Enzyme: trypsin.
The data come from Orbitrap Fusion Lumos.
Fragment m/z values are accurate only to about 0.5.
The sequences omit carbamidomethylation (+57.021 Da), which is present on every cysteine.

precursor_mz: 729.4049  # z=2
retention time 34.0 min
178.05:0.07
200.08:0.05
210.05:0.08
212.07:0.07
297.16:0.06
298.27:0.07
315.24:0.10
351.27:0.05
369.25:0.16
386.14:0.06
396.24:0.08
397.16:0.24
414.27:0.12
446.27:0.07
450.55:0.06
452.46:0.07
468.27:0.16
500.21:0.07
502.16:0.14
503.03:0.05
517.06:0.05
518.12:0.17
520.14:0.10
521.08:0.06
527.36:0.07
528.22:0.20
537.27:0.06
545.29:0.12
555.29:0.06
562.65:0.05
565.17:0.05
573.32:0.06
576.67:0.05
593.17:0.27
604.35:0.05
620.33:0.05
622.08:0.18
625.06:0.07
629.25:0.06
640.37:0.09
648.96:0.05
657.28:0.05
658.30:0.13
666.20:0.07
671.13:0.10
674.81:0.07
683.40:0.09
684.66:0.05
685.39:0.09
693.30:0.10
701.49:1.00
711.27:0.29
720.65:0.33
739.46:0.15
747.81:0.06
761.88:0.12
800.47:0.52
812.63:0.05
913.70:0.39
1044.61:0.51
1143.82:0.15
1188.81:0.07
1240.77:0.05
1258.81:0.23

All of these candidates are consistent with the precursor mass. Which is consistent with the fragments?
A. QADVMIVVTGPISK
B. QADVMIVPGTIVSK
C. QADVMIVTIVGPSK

Candidate B, QADVMIVPGTIVSK.

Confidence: confident, 99%
Assignments:
200.08  b2
297.16  b3-H2O
298.27  b3-NH3
315.24  b3
351.27  y7++
386.14  a4
396.24  b4-H2O
397.16  b4-NH3
414.27  b4
446.27  y4
527.36  b5-H2O
528.22  b5-NH3
545.29  b5
604.35  y6
640.37  b6-H2O
658.30  b6
683.40  y7-H2O
701.49  y7
720.65  prec-H2O++
739.46  b7-H2O
800.47  y8
913.70  y9
1044.61  y10
1143.82  y11
1240.77  y12-H2O
1258.81  y12